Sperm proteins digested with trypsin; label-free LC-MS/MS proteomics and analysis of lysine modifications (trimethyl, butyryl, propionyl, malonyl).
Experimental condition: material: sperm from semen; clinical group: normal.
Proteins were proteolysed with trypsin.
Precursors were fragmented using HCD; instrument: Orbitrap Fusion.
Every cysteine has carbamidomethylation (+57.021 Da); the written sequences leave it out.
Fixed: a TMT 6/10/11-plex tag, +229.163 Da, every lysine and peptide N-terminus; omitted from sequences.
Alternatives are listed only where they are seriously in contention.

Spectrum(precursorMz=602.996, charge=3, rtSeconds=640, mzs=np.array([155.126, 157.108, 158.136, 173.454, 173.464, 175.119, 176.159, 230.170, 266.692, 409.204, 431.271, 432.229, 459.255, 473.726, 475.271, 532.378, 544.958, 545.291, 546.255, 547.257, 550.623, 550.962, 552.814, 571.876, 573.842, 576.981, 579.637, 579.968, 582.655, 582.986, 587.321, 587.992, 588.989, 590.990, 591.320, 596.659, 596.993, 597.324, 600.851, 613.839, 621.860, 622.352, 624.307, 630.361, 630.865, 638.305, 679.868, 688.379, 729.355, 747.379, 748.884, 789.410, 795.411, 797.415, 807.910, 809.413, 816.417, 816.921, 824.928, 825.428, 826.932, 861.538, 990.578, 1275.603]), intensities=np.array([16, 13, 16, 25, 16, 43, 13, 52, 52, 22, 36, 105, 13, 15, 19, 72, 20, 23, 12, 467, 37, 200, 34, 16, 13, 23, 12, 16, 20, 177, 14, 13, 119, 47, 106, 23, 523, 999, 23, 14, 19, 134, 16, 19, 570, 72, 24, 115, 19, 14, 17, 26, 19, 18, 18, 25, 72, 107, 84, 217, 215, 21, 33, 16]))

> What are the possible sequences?
SDDNRESLEKR (near certain, 99%)

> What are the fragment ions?
y1 = 175.119 | y2 = 532.378 | y2 2+ = 266.692 | y5 = 861.538 | y5 2+ = 431.271 | y6 = 990.578 | y7 2+ = 573.842 | y8 2+ = 630.865 | y9 2+ = 688.379 | y9 3+ = 459.255 | b2 = 432.229 | b3 = 547.257 | b5 2+ = 409.204 | b6 2+ = 473.726 | b9 = 1275.603 | b9 2+ = 638.305 | y1-H2O = 157.108 | y8-H2O 2+ = 621.860 | y8-NH3 2+ = 622.352 | y9-NH3 2+ = 679.868 | precursor-H2O 3+ = 596.993 | precursor-NH3 3+ = 597.324 | intact tag = 230.170